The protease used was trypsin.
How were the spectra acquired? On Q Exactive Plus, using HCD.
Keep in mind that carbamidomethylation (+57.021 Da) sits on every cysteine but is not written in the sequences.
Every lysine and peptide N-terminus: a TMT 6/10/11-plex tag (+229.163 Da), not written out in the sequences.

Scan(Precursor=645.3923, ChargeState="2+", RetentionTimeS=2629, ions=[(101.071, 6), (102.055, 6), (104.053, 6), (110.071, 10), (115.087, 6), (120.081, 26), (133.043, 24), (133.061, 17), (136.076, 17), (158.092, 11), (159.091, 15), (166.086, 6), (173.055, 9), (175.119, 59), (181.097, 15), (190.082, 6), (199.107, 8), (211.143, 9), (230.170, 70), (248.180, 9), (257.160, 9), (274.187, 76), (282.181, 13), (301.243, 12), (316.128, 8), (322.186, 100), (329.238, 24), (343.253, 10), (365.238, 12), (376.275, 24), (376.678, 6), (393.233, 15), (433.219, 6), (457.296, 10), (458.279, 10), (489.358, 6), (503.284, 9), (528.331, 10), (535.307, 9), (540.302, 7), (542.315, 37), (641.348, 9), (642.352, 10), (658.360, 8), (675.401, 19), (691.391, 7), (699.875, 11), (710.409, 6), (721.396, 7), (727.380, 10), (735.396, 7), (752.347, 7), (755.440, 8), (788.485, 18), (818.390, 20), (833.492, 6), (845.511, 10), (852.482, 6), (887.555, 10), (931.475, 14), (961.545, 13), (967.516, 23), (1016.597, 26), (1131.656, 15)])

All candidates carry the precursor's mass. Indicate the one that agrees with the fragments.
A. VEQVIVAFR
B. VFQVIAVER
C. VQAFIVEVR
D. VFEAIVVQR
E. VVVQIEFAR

Best fit: C

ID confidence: 0.99
Labelled peaks: 101.071 imm. Q, 102.055 imm. E, 120.081 imm. F, 158.092 y(1)-NH3, 175.119 y(1), 230.170 whole tag, 257.160 y(2)-NH3, 274.187 y(2), 301.243 a(1), 329.238 b(1), 457.296 b(2), 528.331 b(3), 675.401 b(4), 788.485 b(5), 833.492 y(7), 887.555 b(6), 961.545 y(8), 1016.597 b(7)